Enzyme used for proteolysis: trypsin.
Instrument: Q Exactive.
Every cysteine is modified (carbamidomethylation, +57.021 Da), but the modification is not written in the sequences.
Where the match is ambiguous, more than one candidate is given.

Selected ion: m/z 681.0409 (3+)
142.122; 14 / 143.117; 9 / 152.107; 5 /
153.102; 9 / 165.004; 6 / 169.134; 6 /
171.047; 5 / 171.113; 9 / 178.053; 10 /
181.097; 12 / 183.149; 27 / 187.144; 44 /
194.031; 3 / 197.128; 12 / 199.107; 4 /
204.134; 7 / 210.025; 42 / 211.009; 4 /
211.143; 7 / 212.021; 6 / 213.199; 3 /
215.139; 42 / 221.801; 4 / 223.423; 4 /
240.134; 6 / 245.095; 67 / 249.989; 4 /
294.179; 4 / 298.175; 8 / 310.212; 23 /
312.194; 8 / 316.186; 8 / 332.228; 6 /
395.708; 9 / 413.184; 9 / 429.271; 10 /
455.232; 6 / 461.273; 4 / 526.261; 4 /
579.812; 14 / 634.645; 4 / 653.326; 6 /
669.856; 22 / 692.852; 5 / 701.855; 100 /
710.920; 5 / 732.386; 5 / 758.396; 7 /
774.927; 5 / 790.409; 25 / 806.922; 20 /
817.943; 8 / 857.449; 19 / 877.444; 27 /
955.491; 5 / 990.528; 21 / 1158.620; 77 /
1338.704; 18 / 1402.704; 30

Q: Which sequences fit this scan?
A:
#1 LTITPIPM(ox)PALSPTMEKGK 99%

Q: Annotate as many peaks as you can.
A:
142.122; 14 ? / 143.117; 9 ? / 152.107; 5 ? /
153.102; 9 ? / 165.004; 6 ? / 169.134; 6 ? /
171.047; 5 ? / 171.113; 9 internal TP-CO / 178.053; 10 ? /
181.097; 12 internal TP-H2O / 183.149; 27 internal PI-CO / 187.144; 44 a2+ /
194.031; 3 ? / 197.128; 12 b2-H2O+ / 199.107; 4 internal TP /
204.134; 7 y2+ / 210.025; 42 ? / 211.009; 4 ? /
211.143; 7 internal PI / 212.021; 6 ? / 213.199; 3 ? /
215.139; 42 b2+ / 221.801; 4 ? / 223.423; 4 ? /
240.134; 6 ? / 245.095; 67 internal PM(ox) / 249.989; 4 ? /
294.179; 4 internal ITP-H2O / 298.175; 8 internal LSP / 310.212; 23 b3-H2O+ /
312.194; 8 internal ITP / 316.186; 8 internal TIT / 332.228; 6 y3+ /
395.708; 9 y7++ / 413.184; 9 internal PM(ox)PA / 429.271; 10 b4+ /
455.232; 6 internal PIPM(ox) / 461.273; 4 y4+ / 526.261; 4 ? /
579.812; 14 y11++ / 634.645; 4 ? / 653.326; 6 y12++ /
669.856; 22 y13-CH4SO++ / 692.852; 5 y13-H2O++ / 701.855; 100 y13++ /
710.920; 5 ? / 732.386; 5 ? / 758.396; 7 y14++ /
774.927; 5 y15-CH4SO++ / 790.409; 25 y7+ / 806.922; 20 y15++ /
817.943; 8 ? / 857.449; 19 y16++ / 877.444; 27 y8+ /
955.491; 5 ? / 990.528; 21 y9+ / 1158.620; 77 y11+ /
1338.704; 18 y13-CH4SO+ / 1402.704; 30 y13+

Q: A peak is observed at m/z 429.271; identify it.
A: The ion b4+ gives the peak at m/z 429.271; it corresponds to the first 4 residues (LTIT), charge 1+.

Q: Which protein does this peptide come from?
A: Dihydrolipoamide acetyltransferase component of pyruvate dehydrogenase complex (LtaPh_3627200, A0A640KUM4, Leishmania tarentolae), residues 19 to 37 (not unique: other genes encoding it, 4).

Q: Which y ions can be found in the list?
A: y2, y3, y4, y7, y8, y9, y11, y12, y13, y14, y15 and y16.

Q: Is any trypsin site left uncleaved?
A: 1, namely after K17.